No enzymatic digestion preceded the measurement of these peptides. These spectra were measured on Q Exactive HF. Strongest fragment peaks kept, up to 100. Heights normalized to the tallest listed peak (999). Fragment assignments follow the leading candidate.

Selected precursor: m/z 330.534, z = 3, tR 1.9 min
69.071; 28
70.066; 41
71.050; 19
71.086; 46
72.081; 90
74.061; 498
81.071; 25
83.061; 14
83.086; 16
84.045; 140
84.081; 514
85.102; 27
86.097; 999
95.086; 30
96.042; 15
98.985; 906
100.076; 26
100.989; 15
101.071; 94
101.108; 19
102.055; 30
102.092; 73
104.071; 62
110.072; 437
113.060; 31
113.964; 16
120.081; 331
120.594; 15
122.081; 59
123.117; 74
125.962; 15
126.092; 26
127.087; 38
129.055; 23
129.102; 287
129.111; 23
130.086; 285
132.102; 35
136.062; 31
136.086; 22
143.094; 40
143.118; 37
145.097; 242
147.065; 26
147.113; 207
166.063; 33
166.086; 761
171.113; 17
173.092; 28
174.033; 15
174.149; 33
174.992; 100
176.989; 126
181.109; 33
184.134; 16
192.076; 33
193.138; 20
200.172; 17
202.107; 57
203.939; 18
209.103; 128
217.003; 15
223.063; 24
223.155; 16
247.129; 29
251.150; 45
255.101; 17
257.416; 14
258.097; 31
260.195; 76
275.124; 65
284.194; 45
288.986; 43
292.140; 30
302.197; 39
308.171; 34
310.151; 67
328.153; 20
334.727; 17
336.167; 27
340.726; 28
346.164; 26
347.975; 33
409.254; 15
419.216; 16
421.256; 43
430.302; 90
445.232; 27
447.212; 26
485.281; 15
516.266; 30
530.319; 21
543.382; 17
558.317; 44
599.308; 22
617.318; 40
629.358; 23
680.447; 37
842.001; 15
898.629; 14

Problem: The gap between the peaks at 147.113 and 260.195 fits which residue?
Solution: Spacing 113.082 -> leucine or isoleucine (L/I), residue mass 113.084.

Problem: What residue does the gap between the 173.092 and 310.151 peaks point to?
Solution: The separation is 137.059, consistent with histidine (H) at residue mass 137.059.

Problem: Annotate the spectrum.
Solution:
- 147.113: y1
- 74.061: y1^2
- 260.195: y2
- 430.302: y4
- 543.382: y5
- 680.447: y6
- 340.726: y6^2
- 409.254: y7^2
- 173.092: b2
- 310.151: b3
- 447.212: b4
- 617.318: b6
- 129.102: y1-H2O
- 130.086: y1-NH3
- 292.140: b3-H2O
- 599.308: b6-H2O
- 145.097: a2
- 419.216: a4
- 308.171: int(HLG)
- 346.164: int(AHH)
- 421.256: int(HLGL)
- 445.232: int(HHLG)
- 84.081: imm K-NH3
- 86.097: imm L/I
- 101.108: imm K
- 110.072: imm H

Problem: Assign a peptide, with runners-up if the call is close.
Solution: TAHHLGLLK
Estimated probability: 0.99

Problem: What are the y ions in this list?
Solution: y1, y2, y4, y5, y6 and y7.